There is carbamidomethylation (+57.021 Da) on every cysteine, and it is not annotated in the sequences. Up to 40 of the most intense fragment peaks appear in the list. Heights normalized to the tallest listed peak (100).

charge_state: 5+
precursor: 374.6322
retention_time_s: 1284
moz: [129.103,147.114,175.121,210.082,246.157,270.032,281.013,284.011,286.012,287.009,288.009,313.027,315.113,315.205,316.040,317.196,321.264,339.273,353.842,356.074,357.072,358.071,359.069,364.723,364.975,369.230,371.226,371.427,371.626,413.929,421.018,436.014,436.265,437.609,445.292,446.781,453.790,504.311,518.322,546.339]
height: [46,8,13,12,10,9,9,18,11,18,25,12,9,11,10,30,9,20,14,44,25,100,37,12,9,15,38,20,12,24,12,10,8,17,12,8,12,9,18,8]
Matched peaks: 175.121 is y1, 246.157 is y2, 317.196 is y3, 371.226 is p-NH3^5, 371.427 is p-NH3^5 isotope, 371.626 is p-NH3^5 2nd isotope, 413.929 is y11^3, 437.609 is y12^3, 445.292 is y4, 518.322 is b15^3, 546.339 is y5
Call: KSTGGKAPRKQLATKAAR (90%)
Chemical formula: C79H145N29O23 | Precursor mass error: +9.5 ppm | Residues the ladder does not order: K1-K6, P8-A13

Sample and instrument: Origin (species): Homo sapiens. The peptides come from proteins digested with trypsin. Fragmentation | HCD.